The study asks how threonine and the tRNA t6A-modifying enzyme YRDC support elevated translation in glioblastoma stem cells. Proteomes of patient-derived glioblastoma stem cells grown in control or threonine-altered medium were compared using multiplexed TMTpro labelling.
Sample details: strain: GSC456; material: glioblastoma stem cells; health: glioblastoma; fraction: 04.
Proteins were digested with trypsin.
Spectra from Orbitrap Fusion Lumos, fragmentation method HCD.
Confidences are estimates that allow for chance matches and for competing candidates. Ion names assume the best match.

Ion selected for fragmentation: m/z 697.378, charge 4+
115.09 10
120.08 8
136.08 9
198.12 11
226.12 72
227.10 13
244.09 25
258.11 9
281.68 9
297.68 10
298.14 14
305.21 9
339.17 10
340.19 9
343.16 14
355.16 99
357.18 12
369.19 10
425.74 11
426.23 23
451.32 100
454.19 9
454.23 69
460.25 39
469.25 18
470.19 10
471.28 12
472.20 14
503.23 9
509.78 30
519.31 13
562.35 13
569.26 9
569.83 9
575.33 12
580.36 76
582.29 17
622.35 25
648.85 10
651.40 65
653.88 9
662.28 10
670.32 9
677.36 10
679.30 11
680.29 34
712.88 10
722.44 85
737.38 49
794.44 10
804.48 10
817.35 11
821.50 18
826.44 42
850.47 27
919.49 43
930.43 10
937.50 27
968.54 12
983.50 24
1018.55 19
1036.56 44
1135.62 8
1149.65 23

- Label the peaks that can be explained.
  244.09 is int(NE); 281.68 is y2-H2O²⁺; 305.21 is cleaved tag; 343.16 is int(NEV); 451.32 is y1; 562.35 is y2-H2O; 580.36 is y2; 622.35 is b3; 651.40 is y3; 722.44 is y4; 737.38 is b4; 804.48 is y5-NH3; 821.50 is y5; 850.47 is b5; 919.49 is b6-H2O; 937.50 is b6; 1018.55 is b7-H2O; 1036.56 is b7; 1135.62 is y8; 1149.65 is b8

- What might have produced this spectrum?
  1) [+304.2071]-M[+15.9949]GIDISVLM[+15.9949]GANIANEVAAEK[+304.2071] (confidence 0.99)